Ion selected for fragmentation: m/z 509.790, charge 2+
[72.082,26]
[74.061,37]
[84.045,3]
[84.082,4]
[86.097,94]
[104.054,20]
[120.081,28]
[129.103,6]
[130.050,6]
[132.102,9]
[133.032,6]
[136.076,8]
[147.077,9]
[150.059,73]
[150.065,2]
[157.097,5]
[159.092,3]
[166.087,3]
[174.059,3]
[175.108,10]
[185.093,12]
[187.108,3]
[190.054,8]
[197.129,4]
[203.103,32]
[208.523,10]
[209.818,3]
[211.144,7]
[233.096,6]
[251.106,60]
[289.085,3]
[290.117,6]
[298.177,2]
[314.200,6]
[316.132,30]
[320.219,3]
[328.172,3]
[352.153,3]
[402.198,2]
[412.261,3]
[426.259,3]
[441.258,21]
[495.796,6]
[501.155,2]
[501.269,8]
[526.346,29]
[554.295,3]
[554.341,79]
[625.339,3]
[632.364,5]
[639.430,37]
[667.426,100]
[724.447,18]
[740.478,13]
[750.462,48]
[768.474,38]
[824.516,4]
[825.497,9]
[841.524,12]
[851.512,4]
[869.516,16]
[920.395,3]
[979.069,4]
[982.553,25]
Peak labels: 150.059 y1 | 251.106 y2 | 352.153 y3 | 328.172 b3 | 441.258 b4 | 554.341 b5 | 667.426 b6 | 768.474 b7 | 869.516 b8 | 233.096 y2-18 | 750.462 b7-18 | 851.512 b8-18 | 426.259 b8-18(2+) | 526.346 a5 | 639.430 a6 | 740.478 a7 | 841.524 a8 | 175.108 int TT-28 | 185.093 int TT-18 | 203.103 int TT | 74.061 imm(T) | 86.097 imm(L/I) | 104.054 imm(M)
Putative peptide: GRNIILTTM
ID confidence: 0.80
Close rivals: GRGLGILTTM, probability 0.15
The fragments do not clearly separate these candidates.
Precursor neutral mass: 1017.565 Da

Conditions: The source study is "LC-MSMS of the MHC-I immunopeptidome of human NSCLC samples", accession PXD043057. The specimen is from Homo sapiens. Experimental condition: material: lung tumor tissue; clinical group: non-small cell lung carcinoma; extract: MHC class I immunoprecipitation (W6/32), eluted peptides. Which protease was used? None; the peptides were measured undigested. The instrument in this experiment was orbitrap.